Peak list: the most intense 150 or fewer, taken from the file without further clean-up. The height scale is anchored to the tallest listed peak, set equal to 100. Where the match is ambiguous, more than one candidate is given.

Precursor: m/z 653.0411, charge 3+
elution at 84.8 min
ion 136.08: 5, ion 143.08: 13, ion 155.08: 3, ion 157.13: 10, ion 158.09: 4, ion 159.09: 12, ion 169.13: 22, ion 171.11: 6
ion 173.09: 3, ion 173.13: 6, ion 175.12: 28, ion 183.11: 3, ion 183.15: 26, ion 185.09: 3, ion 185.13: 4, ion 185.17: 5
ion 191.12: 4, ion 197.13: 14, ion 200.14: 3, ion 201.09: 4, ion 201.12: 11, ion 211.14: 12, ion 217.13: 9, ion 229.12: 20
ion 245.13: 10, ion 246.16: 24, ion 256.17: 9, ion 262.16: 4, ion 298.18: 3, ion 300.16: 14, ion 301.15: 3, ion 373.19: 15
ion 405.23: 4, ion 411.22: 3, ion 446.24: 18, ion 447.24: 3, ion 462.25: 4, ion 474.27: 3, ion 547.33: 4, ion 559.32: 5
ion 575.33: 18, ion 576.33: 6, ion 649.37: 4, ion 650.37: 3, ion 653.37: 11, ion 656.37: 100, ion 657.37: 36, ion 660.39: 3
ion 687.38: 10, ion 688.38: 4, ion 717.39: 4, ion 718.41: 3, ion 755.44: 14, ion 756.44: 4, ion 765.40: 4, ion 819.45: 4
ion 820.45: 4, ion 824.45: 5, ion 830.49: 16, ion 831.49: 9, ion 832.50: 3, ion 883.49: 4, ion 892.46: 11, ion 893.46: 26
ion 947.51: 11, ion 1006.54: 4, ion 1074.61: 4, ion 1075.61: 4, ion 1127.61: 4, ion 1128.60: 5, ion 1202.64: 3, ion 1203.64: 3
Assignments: 143.08 = b2, 155.08 = internal PG, 157.13 = internal AL-CO, 158.09 = y1-NH3, 169.13 = internal VP-CO, 171.11 = internal LG, 173.09 = internal AE-CO, 175.12 = y1, 183.15 = internal LP-CO, 185.13 = internal AL, 197.13 = internal VP, 201.09 = internal AE, 211.14 = internal LP, 217.13 = internal PF-CO, 245.13 = internal PF, 246.16 = y2, 256.17 = b3, 373.19 = internal PFQ, 405.23 = internal LPGH, 411.22 = internal PIAE, 446.24 = y4, 447.24 = y4 13C, 462.25 = internal PGHLG, 559.32 = y5, 575.33 = internal PGHLGL, 576.33 = internal PGHLGL 13C, 649.37 = y12²⁺, 656.37 = y6, 657.37 = y6 13C, 660.39 = b7, 717.39 = b8, 755.44 = y7, 756.44 = y7 13C, 830.49 = b9, 831.49 = b9 13C, 832.50 = b9 13C2, 1074.61 = b11, 1127.61 = y10
Hits:
1. AALPGHLGLPFQVPIAEAR (confident, 99%)
Modifications: none; Calculated mass: 1956.0945 Da; Precursor mass error: +3.5 ppm

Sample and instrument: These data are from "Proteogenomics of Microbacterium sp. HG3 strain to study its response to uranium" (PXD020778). The biological source of the sample is Microbacterium sp. Digested with trypsin. Mass spectrometer used: Q Exactive HF.